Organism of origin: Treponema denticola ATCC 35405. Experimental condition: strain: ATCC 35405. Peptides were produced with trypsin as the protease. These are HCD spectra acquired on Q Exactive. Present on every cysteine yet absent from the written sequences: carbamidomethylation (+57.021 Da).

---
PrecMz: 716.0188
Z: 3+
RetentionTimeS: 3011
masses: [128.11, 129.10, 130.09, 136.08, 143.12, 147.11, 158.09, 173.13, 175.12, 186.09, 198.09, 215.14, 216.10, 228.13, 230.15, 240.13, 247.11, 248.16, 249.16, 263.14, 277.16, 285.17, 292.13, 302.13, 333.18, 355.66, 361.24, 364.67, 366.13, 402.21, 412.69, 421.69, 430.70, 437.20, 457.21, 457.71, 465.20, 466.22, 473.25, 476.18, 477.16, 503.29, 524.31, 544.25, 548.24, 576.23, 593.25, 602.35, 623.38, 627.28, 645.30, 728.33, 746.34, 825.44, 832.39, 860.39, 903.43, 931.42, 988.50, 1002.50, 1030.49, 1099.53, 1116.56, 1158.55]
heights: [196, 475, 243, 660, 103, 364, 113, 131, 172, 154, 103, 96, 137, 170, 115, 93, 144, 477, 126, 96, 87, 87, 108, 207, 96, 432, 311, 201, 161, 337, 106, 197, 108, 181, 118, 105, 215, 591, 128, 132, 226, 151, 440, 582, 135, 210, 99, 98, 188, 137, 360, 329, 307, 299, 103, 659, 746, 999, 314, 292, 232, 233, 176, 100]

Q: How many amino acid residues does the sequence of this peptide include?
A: Number of residues: 19.

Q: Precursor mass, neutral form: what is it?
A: Mass (neutral) 2145.035 Da, computed as (m/z − 1.00728) × 3.

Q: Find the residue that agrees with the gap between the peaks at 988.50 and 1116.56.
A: Observed difference: 128.06. Matching residue: glutamine (Q). Residue mass: 128.06.

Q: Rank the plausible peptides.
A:
* RQGSDTTNAVQYSDVYLTK (prob. 0.99)

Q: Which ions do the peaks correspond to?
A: {"y_1": 147.11, "y_2": 248.16, "y_3": 361.24, "y_4": 524.31, "y_5": 623.38, "y_7": 825.44, "y_8": 988.50, "y_9": 1116.56, "b_2": 285.17, "b_5": 544.25, "b_6": 645.30, "b_7": 746.34, "b_8": 860.39, "b_8²⁺": 430.70, "b_9": 931.42, "b_9²⁺": 466.22, "b_10": 1030.49, "b_11": 1158.55, "y_1-H2O": 129.10, "y_1-NH3": 130.09, "y_2-H2O": 230.15, "y_9-NH3": 1099.53, "b_6-H2O": 627.28, "b_7-H2O": 728.33, "b_7-H2O²⁺": 364.67, "b_8-H2O²⁺": 421.69, "b_9-H2O²⁺": 457.21, "b_9-NH3²⁺": 457.71, "a_8": 832.39, "a_9": 903.43, "a_10": 1002.50, "int. QG-CO": 158.09, "int. QG": 186.09, "int. TN-H2O": 198.09, "int. LT": 215.14, "int. TN": 216.10, "int. VQ": 228.13, "int. YL-CO": 249.16, "int. VY": 263.14, "int. YL": 277.16, "int. QY": 292.13, "int. SDV": 302.13, "int. YSD": 366.13, "int. YSDV": 465.20, "immonium Y": 136.08}

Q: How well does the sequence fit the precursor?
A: Theoretical m/z = 716.0186, thus error = +0.3 ppm.

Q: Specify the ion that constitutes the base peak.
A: m/z 931.42 is identified as b_9, representing the first 9 residues (RQGSDTTNA), charge 1+.